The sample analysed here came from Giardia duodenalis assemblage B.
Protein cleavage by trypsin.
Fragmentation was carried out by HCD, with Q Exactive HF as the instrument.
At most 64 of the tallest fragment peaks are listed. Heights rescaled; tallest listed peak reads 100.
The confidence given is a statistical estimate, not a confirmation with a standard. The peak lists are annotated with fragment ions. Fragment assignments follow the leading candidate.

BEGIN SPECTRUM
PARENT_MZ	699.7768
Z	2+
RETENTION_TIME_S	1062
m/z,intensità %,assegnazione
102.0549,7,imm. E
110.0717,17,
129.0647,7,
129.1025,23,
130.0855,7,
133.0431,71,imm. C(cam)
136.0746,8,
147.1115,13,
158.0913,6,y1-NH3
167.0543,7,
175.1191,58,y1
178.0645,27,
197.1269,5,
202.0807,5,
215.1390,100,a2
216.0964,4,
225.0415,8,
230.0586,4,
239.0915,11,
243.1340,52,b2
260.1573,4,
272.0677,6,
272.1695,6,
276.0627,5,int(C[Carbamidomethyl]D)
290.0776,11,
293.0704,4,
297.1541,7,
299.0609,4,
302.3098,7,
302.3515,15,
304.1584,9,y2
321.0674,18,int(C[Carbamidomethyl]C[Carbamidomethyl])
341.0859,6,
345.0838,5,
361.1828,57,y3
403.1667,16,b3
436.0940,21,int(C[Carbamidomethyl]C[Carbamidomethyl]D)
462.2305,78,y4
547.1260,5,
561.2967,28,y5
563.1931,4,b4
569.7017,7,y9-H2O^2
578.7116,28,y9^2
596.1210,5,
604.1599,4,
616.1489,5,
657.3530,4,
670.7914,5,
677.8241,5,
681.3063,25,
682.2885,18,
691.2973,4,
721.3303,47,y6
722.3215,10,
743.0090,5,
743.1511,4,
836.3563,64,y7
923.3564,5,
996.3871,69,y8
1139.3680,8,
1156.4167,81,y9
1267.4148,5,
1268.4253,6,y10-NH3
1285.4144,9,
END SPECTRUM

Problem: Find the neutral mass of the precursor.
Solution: First m/z − 1.00728, then × 2: 1397.539 Da.

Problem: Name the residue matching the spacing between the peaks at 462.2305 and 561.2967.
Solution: Delta = 99.0662; match: valine (V) (residue mass 99.0684).

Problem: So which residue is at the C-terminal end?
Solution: R, arginine.

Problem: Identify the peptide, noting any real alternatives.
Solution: LEC[Carbamidomethyl]C[Carbamidomethyl]DC[Carbamidomethyl]VTGER
Confidence: 99%
Alternatives: -

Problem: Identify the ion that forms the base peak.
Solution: The annotation at m/z 215.1390 is a2, which stands for the first 2 residues (LE), charge 1+, minus CO.